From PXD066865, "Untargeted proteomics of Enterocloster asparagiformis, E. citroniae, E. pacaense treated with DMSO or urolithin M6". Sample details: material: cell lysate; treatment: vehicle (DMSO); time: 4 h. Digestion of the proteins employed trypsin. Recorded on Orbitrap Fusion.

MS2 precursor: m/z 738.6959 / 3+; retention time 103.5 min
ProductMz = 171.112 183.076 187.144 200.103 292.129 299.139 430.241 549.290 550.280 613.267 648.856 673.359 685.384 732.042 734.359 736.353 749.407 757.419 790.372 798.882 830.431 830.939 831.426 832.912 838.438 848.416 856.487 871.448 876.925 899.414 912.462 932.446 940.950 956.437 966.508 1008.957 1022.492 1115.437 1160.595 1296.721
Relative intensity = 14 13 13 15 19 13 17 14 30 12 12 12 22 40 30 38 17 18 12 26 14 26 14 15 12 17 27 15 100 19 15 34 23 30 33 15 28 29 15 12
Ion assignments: 966.508 = y9, 1160.595 = y11, 734.359 = y14^2+, 798.882 = y15^2+, 848.416 = y16^2+, 876.925 = y17^2+, 940.950 = y18^2+, 1022.492 = y19^2+, 171.112 = b2, 790.372 = y15-NH3^2+, 932.446 = y18-NH3^2+, 200.103 = GAA internal
Plausible peptides:
* VAYQGVEGSYGHGAALQFFGR 0.90
Mods: none
Precursor error: +0.2 ppm
Cleavages seen: 8 of 20
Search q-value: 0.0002
Taxon: [Clostridium] asparagiforme
Order not shown by the fragments: V1-A2, G8-Y10, G11-H12, G13-R21